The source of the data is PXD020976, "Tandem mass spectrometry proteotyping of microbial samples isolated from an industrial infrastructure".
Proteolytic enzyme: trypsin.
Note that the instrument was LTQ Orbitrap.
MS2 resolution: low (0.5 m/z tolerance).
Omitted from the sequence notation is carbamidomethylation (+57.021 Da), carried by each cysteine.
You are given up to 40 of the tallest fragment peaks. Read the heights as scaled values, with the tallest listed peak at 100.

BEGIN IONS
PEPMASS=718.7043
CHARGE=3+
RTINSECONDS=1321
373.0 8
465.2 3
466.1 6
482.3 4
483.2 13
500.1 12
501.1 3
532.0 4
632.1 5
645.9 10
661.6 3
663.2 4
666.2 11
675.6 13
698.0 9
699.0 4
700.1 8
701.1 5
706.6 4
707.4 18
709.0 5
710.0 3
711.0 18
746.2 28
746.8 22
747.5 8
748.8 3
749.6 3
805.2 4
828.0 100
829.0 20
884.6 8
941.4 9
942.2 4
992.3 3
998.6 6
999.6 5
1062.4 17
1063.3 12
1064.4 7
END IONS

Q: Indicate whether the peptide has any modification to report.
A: No modification to report.

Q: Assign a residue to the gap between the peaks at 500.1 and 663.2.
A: Here the gap is 163.1, a match for tyrosine (Y) with its residue mass of 163.1.

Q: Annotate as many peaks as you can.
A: 828.0 [y16^2], 746.2 [y15^2], 711.0 [y14^2], 675.6 [y13^2], 483.2 [b5-17], 500.1 [b5], 666.2 [y19^3 or y13-18^2], 941.4 [y18^2], 700.1 [y20^3], 884.6 [y17^2], 998.6 [y19^2], 663.2 [b6], 501.1 [b5+i]

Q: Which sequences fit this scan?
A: {"GTNNLYAASLADAALLHDAPR": 0.99}